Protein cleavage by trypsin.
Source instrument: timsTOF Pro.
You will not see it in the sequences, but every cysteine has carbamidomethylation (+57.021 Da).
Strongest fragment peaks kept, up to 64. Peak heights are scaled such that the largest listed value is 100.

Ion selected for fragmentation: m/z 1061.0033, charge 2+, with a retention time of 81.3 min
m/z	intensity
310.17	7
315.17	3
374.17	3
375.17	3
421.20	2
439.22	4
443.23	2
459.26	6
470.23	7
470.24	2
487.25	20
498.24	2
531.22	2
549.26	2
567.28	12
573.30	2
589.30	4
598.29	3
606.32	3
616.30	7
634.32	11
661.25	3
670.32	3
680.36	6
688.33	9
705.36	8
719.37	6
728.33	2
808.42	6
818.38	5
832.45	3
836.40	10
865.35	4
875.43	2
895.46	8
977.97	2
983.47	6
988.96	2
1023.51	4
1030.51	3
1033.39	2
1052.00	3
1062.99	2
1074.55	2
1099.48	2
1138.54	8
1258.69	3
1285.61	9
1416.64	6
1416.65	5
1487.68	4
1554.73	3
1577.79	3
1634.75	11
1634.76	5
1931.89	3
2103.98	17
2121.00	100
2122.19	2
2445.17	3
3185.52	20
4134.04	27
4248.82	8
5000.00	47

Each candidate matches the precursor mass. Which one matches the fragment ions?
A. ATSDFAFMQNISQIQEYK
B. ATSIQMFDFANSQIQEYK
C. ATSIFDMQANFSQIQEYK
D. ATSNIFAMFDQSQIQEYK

Which one? D, ATSNIFAMFDQSQIQEYK. Matched b and y ions: 7 for A, 7 for B, 7 for C and 19 for D.

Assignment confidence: 99%
Peak annotations:
- y2, 310.17
- y3, 439.22
- y4, 567.28
- y5, 680.36
- y6, 808.42
- y7, 895.46
- y8, 1023.51
- y9, 1138.54
- y10, 1285.61
- y11, 1416.64
- y12, 1487.68
- y13, 1634.75
- b4, 374.17
- b5, 487.25
- b6, 634.32
- b7, 705.36
- b8, 836.40
- b9, 983.47
- b14, 1554.73
- y4-H2O, 549.26
- y16-NH3, 1931.89
- b5-NH3, 470.23
- b7-NH3, 688.33
- b8-H2O, 818.38
- a6, 606.32
- parent-H2O 2+, 1052.00
- parent, 2121.00
- int SNI, 315.17